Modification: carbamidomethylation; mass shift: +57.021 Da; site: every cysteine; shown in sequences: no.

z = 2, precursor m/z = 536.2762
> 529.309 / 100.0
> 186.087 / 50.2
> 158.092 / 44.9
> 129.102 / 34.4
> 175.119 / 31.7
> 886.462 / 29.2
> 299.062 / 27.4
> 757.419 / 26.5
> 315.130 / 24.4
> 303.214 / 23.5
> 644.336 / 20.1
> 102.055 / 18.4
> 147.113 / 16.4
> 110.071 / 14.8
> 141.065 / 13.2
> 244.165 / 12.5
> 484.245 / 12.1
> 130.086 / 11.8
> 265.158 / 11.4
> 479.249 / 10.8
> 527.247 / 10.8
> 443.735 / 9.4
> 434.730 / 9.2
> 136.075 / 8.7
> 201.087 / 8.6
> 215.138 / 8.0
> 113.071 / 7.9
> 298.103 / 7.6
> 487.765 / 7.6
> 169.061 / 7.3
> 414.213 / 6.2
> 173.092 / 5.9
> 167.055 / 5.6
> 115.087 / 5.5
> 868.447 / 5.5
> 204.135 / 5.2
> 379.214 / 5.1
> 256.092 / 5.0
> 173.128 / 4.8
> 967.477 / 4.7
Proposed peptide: NAELDPEKR (0.99)
Modifications: none | Elemental formula: C44H74N14O17 | Error: +2.1 ppm | Intensity explained: 67% | Bond coverage: 7 of 8 | Precursor neutral mass: 1070.538 Da
Assigned peaks: {"y4": 529.309, "b2": 186.087, "a2": 158.092, "y1": 175.119, "y7": 886.462, "y6": 757.419, "b3": 315.130, "y2": 303.214, "y5": 644.336, "imm. E": 102.055, "y4^2+": 265.158, "y8^2+": 479.249, "y7^2+": 443.735, "y7-18^2+": 434.730, "int. AE": 201.087, "b3-17": 298.103, "b2-17": 169.061, "int. AE-28": 173.092, "y7-18": 868.447, "y6^2+": 379.214}

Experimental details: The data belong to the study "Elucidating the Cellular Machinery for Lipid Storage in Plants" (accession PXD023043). Sample organism: Nicotiana benthamiana. Sample details: material: leaf GFP affinity capture eluate; extract: GFP-Trap pull-down, in-gel trypsin digest. The peptides come from proteins digested with trypsin. The instrument was Q Exactive.